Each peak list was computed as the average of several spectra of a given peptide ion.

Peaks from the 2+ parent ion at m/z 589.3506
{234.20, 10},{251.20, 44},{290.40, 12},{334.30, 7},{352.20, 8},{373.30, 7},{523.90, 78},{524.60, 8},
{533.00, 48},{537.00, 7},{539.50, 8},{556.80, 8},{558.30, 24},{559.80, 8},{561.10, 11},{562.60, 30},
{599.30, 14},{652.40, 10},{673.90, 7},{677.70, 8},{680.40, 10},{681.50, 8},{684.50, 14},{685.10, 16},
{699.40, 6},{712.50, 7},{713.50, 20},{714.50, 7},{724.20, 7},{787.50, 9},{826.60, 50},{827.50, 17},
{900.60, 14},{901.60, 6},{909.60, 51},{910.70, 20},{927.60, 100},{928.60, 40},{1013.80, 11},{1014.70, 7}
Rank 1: IHTINPELLK
Probability: 0.99
PTMs: none
Intensity explained: 63%
From protein: Probable 6-phosphogluconolactonase (SPCC16C4.10, O74455)
What each peak is:
* 234.20 = b2-NH3
* 251.20 = b2
* 290.40 = b5++
* 334.30 = b3-H2O
* 352.20 = b3
* 373.30 = y3
* 523.90 = y9-H2O++
* 533.00 = y9++
* 599.30 = y5
* 713.50 = y6
* 714.50 = y6 iso1
* 787.50 = b7-H2O
* 826.60 = y7
* 827.50 = y7 iso1
* 900.60 = b8-H2O
* 927.60 = y8
* 928.60 = y8 iso1

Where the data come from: The sample was taken from Schizosaccharomyces pombe. The fragments were produced by CID. Fragments were measured at unit resolution, so match them within 0.5 m/z.